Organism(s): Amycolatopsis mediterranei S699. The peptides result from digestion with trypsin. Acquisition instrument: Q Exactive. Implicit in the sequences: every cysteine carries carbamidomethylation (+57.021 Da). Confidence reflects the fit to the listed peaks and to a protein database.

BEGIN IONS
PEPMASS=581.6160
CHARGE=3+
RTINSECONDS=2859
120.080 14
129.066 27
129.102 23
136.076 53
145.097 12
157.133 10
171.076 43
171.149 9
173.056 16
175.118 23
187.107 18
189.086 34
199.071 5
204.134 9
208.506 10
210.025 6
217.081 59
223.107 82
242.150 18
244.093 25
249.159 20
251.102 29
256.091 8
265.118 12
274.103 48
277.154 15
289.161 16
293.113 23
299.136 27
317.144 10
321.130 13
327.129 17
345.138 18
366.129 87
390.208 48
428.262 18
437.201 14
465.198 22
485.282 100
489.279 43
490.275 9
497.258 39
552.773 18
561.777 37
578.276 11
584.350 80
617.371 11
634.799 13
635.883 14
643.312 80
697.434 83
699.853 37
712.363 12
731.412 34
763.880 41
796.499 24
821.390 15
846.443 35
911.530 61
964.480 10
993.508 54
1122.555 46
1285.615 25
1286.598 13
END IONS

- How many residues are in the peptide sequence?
  Its length is 16 residues.

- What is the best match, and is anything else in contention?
  #1 TDGALYEFDNKVTGGR, probability 0.99

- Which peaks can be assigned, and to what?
  - 643.312: y11^2
- 217.081: b2
- 993.508: y9
- 136.076: imm. Y
- 274.103: b3
- 390.208: y4
- 1122.555: y10
- 489.279: y5
- 763.880: y14^2
- 497.258: y9^2
- 561.777: y10^2
- 699.853: y12^2
- 846.443: y8
- 189.086: a2
- 731.412: y7
- 129.066: internal GA
- 1285.615: y11
- 244.093: internal DGA
- 293.113: internal YE
- 175.118: y1
- 249.159: internal LY-CO
- 552.773: y10-H2O^2
- 242.150: internal GAL
- 345.138: b4
- 327.129: b4-H2O
- 173.056: internal DG
- 289.161: y3
- 821.390: y15^2
- 277.154: internal LY
- 120.080: imm. F
- 634.799: y11-NH3^2
- 265.118: internal YE-CO
- 617.371: y6
- 317.144: a4
- 256.091: b3-H2O
- 199.071: b2-H2O

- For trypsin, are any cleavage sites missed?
  1 left uncut: after K11.

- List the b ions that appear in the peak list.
  b2, b3 and b4.